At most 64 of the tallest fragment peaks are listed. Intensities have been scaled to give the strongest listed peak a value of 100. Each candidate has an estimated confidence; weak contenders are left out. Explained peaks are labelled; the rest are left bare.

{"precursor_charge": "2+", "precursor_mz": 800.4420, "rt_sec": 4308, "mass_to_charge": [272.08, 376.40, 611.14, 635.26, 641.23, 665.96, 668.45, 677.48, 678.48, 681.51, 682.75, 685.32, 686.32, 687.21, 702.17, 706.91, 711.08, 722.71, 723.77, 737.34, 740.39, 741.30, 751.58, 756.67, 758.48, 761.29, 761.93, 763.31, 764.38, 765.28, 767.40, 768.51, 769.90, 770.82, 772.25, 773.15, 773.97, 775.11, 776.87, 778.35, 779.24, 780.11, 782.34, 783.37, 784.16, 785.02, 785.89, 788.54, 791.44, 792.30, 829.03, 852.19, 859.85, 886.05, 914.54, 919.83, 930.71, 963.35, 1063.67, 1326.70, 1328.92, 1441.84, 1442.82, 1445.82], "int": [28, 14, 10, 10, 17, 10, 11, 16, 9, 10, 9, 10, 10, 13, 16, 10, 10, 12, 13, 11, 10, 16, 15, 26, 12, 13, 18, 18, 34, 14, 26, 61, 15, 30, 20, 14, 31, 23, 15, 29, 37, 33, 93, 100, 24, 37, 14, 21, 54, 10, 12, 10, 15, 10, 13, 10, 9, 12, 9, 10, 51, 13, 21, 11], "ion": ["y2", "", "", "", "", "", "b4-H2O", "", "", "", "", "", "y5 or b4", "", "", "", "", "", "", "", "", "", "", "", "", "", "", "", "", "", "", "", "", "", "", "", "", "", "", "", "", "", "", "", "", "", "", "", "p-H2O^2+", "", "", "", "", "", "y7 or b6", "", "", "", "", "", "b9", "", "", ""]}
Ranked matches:
1. [+229.1629]-ELLTLDEK[+42.0106]DPR	0.40
Neutral mass: 1598.869 Da

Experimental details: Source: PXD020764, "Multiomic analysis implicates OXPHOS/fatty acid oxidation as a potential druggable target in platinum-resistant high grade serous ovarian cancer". The sample was taken from Homo sapiens. Paired high grade serous ovarian cancer cell lines taken from three patients before and after acquiring platinum resistance were treated with carboplatin (8 and 24 hours) or vehicle, in biological triplicate, and profiled by multiomics to find pathways linked to resistance. These runs are the acetylome of the cell lines, multiplexed as six TMT-10plex groups, each with a pooled bridge channel. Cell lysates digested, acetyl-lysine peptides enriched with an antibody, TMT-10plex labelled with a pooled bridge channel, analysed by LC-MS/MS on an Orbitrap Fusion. Experimental condition: material: cells; health: high grade serous ovarian cancer; extract: acetyl-lysine peptide enrichment (acetylome); multiplexed conditions: cell line pairs (platinum-sensitive and resistant), carboplatin 8 h, 24 h or vehicle, plus bridge channel. enzyme=trypsin. Acquisition: CID on Orbitrap Fusion. Fragment tolerance: 0.5 m/z.